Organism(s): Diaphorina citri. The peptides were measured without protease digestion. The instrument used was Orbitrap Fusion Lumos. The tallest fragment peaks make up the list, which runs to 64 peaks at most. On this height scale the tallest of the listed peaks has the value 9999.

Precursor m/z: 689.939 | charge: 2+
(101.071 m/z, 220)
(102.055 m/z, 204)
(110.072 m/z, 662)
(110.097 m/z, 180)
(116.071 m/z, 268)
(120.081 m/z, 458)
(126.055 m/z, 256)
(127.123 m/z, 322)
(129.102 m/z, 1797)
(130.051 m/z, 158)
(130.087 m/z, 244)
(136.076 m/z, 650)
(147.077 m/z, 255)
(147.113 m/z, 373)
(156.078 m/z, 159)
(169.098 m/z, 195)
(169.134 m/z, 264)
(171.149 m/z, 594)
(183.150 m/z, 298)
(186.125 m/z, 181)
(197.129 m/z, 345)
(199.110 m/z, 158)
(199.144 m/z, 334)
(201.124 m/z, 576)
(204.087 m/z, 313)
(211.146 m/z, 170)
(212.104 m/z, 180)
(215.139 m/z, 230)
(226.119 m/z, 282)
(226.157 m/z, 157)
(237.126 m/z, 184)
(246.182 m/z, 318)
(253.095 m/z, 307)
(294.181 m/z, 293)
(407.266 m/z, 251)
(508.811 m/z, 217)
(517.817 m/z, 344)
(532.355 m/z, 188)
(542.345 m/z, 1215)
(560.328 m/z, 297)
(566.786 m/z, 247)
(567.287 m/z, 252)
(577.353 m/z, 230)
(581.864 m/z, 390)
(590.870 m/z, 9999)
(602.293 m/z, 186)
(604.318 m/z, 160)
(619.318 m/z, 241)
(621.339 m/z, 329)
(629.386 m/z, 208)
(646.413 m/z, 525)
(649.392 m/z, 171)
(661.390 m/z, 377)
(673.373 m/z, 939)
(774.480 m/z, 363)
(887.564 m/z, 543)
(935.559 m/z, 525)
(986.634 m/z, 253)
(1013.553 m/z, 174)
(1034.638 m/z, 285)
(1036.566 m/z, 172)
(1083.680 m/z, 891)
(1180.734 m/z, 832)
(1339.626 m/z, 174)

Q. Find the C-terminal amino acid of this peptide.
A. Lysine [K].

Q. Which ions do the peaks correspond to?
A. 147.113 y1 | 246.182 y2 | 661.390 y6 | 774.480 y7 | 887.564 y8 | 986.634 y9 | 1083.680 y10 | 542.345 y10++ | 1180.734 y11 | 590.870 y11++ | 199.144 b2 | 129.102 y1-H2O | 130.087 y1-NH3 | 581.864 y11-H2O++ | 171.149 a2 | 169.134 internal VP-CO | 186.125 internal GK | 197.129 internal VP | 294.181 internal VPP | 407.266 internal PPVL | 649.392 internal PPVLIE | 102.055 imm(E)

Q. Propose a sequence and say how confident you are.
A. VVPPVLIETGKVK, high, 99%